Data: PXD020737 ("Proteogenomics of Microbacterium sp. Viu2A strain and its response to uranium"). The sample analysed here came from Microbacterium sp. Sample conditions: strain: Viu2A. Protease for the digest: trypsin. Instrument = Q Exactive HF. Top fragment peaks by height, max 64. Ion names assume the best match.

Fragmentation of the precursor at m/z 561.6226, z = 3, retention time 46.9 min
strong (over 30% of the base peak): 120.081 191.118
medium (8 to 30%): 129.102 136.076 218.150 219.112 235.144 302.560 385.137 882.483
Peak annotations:
120.081  immonium F
129.102  y1-H2O
191.118  a2
218.150  y2
219.112  b2
385.137  PGDD internal
882.483  y7
Suggested sequence: FAPGDDVVHERLEAK
Certainty: about even